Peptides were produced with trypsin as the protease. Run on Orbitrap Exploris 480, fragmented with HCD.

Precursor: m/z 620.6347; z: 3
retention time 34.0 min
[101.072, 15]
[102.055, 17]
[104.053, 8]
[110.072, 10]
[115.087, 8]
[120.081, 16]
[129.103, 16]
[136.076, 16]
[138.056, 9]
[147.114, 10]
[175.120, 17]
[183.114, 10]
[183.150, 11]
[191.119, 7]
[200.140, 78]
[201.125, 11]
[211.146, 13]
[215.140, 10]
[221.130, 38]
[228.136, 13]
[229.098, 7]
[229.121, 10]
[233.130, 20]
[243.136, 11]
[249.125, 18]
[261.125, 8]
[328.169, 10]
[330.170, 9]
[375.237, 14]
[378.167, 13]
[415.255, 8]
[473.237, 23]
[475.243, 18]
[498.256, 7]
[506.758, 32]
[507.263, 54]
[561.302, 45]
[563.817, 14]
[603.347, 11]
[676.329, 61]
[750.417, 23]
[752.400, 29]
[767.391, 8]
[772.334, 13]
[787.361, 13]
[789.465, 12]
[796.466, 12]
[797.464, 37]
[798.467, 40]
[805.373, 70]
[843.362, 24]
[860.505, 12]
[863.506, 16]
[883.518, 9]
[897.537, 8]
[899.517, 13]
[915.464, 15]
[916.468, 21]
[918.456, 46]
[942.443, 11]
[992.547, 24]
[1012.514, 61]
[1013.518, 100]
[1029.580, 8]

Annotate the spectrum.
175.120: y1
375.237: y3
561.302: y5
676.329: y6
805.373: y7
918.456: y8
772.334: b7
843.362: b8
942.443: b9
787.361: y7-H2O
115.087: a2
330.170: ETV internal
101.072: imm. Q
102.055: imm. E

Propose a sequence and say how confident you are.
1. AAQGWEEAVLEDGETVR - 99%

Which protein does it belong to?
Ribosomal protein L11 methyltransferase (prmA, A0A4P6HHA0, Solidesulfovibrio carbinolicus), residues 29 to 45.

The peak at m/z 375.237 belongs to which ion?
m/z 375.237 = y3; the last 3 residues (TVR), charge 1+.